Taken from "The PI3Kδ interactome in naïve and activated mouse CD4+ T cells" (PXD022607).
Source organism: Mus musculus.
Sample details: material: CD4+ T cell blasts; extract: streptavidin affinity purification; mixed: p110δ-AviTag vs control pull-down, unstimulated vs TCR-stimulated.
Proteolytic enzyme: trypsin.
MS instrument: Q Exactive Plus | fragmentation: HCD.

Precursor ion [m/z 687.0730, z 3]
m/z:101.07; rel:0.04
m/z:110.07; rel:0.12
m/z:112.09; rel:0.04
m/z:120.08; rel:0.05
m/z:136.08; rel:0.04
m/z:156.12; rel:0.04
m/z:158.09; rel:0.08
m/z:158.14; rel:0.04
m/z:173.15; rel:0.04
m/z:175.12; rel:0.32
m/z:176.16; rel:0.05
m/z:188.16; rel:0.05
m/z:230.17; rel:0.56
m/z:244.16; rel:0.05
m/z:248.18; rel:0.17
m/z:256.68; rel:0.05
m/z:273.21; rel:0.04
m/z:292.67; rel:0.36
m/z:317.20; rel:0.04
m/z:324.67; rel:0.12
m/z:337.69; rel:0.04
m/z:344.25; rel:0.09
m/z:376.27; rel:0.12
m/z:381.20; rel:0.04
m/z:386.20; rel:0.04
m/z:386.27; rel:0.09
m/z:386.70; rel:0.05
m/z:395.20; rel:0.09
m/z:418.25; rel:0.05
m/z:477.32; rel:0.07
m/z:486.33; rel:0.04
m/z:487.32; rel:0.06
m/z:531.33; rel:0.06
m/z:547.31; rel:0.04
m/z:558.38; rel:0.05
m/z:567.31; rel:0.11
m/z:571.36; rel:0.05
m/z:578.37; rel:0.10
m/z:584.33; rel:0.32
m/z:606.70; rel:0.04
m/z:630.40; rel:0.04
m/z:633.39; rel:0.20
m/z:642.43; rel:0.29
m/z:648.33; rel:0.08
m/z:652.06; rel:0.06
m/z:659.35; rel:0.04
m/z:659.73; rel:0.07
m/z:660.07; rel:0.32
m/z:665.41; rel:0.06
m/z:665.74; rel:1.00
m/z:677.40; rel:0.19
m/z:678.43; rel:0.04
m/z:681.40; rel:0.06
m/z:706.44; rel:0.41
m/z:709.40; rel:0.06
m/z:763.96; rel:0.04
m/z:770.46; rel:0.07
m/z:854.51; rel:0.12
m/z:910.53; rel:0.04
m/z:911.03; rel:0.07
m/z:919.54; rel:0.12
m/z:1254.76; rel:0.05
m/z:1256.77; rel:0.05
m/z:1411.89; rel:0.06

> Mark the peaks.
{"y1": 175.12, "y5": 642.43, "y7": 854.51, "y10": 1411.89, "y10²⁺": 706.44, "y11²⁺": 763.96, "b1": 386.27, "b3": 648.33, "b3²⁺": 324.67, "b8²⁺": 709.40, "y1-NH3": 158.09, "b3-CH4SO": 584.33, "parent-CH4SO³⁺": 665.74, "parent-NH3³⁺": 681.40, "Q immonium": 101.07, "R-NH3 immonium": 112.09, "tag ion": 230.17}

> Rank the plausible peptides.
[TMT6plex]-RM[Oxidation]N[Deamidated]SIK[TMT6plex]PDLIQLR (99%)

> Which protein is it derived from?
Phosphatidylinositol 3-kinase regulatory subunit alpha (Pik3r1, P26450), residues 562 to 574.

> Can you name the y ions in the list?
y1, y5, y7, y10 and y11.

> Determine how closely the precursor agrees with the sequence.
With a calculated m/z of 687.0748, the error comes to -2.6 ppm.